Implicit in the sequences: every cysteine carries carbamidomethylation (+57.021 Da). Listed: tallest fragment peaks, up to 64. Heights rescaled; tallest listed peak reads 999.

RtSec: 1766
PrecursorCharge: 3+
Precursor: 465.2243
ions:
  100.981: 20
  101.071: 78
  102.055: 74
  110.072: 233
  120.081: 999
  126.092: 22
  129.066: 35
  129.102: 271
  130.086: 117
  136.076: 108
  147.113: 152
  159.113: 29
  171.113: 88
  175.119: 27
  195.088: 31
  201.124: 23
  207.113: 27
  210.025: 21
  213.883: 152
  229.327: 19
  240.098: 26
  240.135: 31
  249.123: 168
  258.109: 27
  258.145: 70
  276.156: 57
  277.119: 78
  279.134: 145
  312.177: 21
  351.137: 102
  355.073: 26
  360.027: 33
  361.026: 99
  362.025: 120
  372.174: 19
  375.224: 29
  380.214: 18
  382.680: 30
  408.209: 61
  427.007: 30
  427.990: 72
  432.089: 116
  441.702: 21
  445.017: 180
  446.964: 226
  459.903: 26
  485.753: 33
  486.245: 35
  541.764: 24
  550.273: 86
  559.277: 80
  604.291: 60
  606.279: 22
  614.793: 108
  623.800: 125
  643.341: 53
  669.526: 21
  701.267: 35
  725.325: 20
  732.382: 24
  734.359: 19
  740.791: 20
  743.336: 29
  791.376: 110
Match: FEEQQKNDVEK
Conf.: very high
Theoretical neutral mass: 1392.6521 Da
Error: -0.8 ppm
Matched intensity: 51%
Bonds covered: 7 of 10
Protein: Zinc finger CCHC domain-containing protein 8 (Zcchc8, Q9CYA6)
Species: Mus musculus
Measured neutral mass: 1392.651 Da
Order not shown by the fragments: E3-Q5, N7-D8
Peak identities: {"101.071": "imm. Q", "102.055": "imm. E", "120.081": "imm. F", "129.102": "y1-H2O", "130.086": "y1-NH3", "147.113": "y1", "240.098": "int(EQ-H2O)", "249.123": "a2", "258.109": "int(EQ)", "258.145": "y2-H2O", "276.156": "y2", "277.119": "b2", "375.224": "y3", "485.753": "y8-H2O^2", "486.245": "y8-NH3^2", "550.273": "y9-H2O^2", "559.277": "y9^2", "604.291": "y5", "614.793": "y10-H2O^2", "623.800": "y10^2", "732.382": "y6"}

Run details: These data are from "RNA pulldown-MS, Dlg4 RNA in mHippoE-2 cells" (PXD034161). The biological material was derived from Mus musculus. Sample conditions: strain: mHippoE-2; material: hippocampal cell line lysate; extract: RNA pulldown, streptavidin-agarose, biotin elution. The protease used was trypsin. Instrument | Q Exactive HF.